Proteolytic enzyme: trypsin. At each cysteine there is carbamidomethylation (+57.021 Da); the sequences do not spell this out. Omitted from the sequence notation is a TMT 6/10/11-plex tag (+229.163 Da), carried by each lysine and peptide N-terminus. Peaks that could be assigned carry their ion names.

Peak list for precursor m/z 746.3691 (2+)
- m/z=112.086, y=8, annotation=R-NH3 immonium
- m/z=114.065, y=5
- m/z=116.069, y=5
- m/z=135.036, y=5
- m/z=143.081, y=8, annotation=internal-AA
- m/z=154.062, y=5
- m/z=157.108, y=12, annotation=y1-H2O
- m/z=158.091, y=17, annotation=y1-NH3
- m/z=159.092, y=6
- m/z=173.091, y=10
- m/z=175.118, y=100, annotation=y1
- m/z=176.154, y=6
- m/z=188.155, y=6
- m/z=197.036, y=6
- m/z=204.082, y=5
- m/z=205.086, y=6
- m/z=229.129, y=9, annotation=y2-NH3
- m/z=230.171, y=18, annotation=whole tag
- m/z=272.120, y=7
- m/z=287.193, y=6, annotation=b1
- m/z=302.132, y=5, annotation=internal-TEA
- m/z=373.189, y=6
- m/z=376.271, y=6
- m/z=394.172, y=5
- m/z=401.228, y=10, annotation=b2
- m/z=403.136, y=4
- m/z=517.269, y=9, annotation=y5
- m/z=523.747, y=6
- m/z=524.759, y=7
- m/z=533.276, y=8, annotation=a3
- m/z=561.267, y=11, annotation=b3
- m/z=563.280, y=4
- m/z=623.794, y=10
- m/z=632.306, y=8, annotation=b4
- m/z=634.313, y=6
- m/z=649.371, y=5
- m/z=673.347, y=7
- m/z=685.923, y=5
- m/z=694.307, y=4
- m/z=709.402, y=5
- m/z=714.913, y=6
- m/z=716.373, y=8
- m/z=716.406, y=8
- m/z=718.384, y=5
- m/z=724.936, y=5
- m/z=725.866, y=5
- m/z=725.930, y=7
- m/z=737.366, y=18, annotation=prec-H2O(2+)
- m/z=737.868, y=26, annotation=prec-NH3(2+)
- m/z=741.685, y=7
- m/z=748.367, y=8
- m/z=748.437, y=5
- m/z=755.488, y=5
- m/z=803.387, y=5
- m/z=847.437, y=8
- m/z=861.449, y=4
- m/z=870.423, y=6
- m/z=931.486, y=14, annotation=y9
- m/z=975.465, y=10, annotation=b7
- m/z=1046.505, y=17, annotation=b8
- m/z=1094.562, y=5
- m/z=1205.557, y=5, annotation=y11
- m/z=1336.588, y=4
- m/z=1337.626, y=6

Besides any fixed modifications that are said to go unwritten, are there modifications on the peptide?
No, nothing to report.

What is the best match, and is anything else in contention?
{"GNCAITEAEAAR": "99%"}

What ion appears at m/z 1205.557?
m/z 1205.557 is labelled y11, which refers to the last 11 residues (NCAITEAEAAR), charge 1+.

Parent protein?
LsmAD domain-containing protein (HaLaN_04037, A0A699YHM4, Haematococcus lacustris), residues 192 to 203.

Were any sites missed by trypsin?
Missed sites: 0.

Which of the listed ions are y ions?
y1, y5, y9 and y11.